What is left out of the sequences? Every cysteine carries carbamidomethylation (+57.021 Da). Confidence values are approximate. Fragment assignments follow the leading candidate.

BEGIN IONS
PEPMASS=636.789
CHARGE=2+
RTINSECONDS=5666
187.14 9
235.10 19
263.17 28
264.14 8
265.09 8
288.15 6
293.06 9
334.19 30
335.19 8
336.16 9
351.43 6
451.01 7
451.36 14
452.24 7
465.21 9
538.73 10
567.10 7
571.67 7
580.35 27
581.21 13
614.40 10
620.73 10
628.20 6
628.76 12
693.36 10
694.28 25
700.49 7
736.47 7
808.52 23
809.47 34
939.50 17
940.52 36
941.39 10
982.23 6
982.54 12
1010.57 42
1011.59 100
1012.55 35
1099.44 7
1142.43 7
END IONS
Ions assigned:
y2: 288.15
y3: 451.36
y4: 580.35
y6: 808.52
y7: 939.50
y8: 1010.57
b2: 263.17
b3: 334.19
b4: 465.21
b6: 693.36
a2: 235.10
y4 M+1: 581.21
Likeliest peptide: MMAMDIEYLR
Confidence: 0.99
Mods: none
Chemical formula: C54H89N13O16S3
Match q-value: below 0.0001
Protein match: GH16 domain-containing protein (AB1Y20_003071, A0AB34JCJ9)
Taxon: Prymnesium parvum
Observed mass: 1271.563 Da
Order not fixed by the main ion series: D5-I6, L9-R10

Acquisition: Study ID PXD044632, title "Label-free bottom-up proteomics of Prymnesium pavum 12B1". The sample under study is from Prymnesium parvum. Experimental condition: strain: 12B1; material: lyophilized cell pellet; extract: tryptic peptides (urea/SDS lysate). Enzyme: trypsin. Precursors were fragmented using CID; instrument: Orbitrap Fusion. Fragment tolerance: 0.5 m/z.